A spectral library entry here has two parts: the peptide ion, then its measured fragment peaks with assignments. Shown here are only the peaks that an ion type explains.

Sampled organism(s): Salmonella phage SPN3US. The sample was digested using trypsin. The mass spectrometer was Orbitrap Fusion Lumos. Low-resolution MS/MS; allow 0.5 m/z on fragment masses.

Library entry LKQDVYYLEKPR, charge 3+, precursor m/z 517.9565
136.18 100 immonium Y
157.14 7 y1-H2O
175.18 13 y1
225.17 15 b2-NH3
242.25 9 b2
243.18 9 b4 2+
272.27 10 y2
400.32 14 y3
403.38 7 y6 2+
467.21 11 b4-H2O
480.34 10 y11 3+
484.93 9 y7 2+
529.30 25 y4
591.78 7 y9 2+
642.45 24 y5
646.84 11 y10-H2O 2+
655.97 15 y10 2+
719.85 9 y11 2+
747.45 6 b6
805.46 19 y6
968.56 13 y7
Certainty: high, 99%

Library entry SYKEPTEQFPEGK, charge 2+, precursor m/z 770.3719
129.15 100 y1-H2O
204.15 19 y2
223.13 34 a2
233.17 9 b2-H2O
379.25 11 b3
430.25 66 y4
490.31 21 b4-H2O
508.28 51 b4
577.34 19 y5
636.28 8 y11-H2O 2+
645.28 10 y11 2+
706.38 12 b6
761.43 13 precursor-H2O 2+
834.47 9 y7
935.53 9 y8
1032.51 78 y9
1033.53 13 y9 13C
1161.57 11 y10
Certainty: high, 99%

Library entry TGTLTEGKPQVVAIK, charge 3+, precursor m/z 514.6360
129.17 62 y1-H2O
147.15 36 y1
159.13 100 b2
260.20 34 y2
355.21 25 b4-H2O
430.24 20 y4
470.37 17 y9 2+
508.67 20 precursor-H2O 3+
534.99 23 y10 2+
585.48 75 y11 2+
720.98 19 y14 2+
754.51 44 y7
939.72 20 y9
Certainty: high, 99%